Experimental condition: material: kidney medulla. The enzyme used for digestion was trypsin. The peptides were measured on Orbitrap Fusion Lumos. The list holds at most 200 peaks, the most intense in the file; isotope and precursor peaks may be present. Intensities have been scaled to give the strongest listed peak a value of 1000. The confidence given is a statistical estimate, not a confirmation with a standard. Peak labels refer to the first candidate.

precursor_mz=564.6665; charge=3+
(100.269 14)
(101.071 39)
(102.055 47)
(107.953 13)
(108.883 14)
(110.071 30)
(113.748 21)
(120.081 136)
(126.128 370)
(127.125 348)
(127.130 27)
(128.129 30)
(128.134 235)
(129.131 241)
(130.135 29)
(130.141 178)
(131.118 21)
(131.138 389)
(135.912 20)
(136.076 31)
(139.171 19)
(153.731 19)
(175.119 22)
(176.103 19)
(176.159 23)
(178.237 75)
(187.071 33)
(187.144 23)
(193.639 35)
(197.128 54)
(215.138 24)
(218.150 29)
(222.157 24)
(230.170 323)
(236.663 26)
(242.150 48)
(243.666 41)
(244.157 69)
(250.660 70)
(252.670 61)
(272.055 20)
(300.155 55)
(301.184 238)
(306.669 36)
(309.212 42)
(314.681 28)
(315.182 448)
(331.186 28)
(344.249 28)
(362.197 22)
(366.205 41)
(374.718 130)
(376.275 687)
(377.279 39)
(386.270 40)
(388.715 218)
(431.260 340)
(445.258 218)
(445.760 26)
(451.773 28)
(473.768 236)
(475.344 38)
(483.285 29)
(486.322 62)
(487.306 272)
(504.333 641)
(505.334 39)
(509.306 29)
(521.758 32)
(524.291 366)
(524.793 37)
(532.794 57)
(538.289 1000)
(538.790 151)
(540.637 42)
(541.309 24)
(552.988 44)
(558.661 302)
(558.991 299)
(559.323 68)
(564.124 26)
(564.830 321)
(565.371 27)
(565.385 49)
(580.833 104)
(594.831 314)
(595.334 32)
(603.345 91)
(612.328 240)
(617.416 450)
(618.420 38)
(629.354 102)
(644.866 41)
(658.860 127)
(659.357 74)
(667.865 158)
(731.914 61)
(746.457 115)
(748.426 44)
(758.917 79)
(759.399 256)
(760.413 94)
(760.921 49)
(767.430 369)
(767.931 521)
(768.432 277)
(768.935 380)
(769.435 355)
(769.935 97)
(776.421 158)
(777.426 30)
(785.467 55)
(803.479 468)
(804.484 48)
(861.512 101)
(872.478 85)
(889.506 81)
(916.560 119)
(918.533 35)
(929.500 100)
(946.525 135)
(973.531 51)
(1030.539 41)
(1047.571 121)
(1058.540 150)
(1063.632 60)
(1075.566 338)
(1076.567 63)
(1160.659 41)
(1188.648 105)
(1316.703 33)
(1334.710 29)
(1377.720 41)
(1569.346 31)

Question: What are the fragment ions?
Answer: 376.275: y1 +K(tmt), 504.333: y2 +Q, 252.670: y2²⁺, 617.416: y3 +L, 309.212: y3²⁺, 746.457: y4 +E, 803.479: y5 +G, 916.560: y6 +L, 1063.632: y7 +F, 386.270: b1 +(tmt)-R, 193.639: b1²⁺, 250.660: b2²⁺ +N, 629.354: b3 +E, 315.182: b3²⁺, 776.421: b4 +F, 388.715: b4²⁺, 889.506: b5 +L, 445.258: b5²⁺, 946.525: b6 +G, 473.768: b6²⁺, 1075.566: b7 +E, 538.289: b7²⁺, 1188.648: b8 +L, 594.831: b8²⁺, 1316.703: b9 +Q, 658.860: b9²⁺, 486.322: y2-H2O, 487.306: y2-NH3, 244.157: y2-NH3²⁺, 785.467: y5-H2O, 483.285: b2-NH3, 242.150: b2-NH3²⁺, 612.328: b3-NH3, 306.669: b3-NH3²⁺, 759.399: b4-NH3, 872.478: b5-NH3, 929.500: b6-NH3, 1058.540: b7-NH3, 748.426: a4, 861.512: a5, 918.533: a6, 1047.571: a7, 1160.659: a8, 558.661: parent-H2O³⁺, 187.071: int GE, 300.155: int LGE, 101.071: immonium Q, 102.055: immonium E, 120.081: immonium F, 230.170: tag ion, 126.128: reporter, 127.125: reporter, 127.130: reporter, 128.129: reporter, 128.134: reporter, 129.131: reporter, 130.135: reporter, 130.141: reporter, 131.138: reporter, 377.279: y1+i, 445.760: b5²⁺+i, 505.334: y2+i, 538.790: b7²⁺+i, 558.991: parent-H2O³⁺+i, 559.323: parent-H2O³⁺+2i, 595.334: b8²⁺+i, 618.420: y3+i, 659.357: b9²⁺+i, 777.426: b4+i, 804.484: y5+i, 1076.567: b7+i

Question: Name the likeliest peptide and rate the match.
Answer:
1) (tmt)-RNEFLGELQK(tmt) (99%)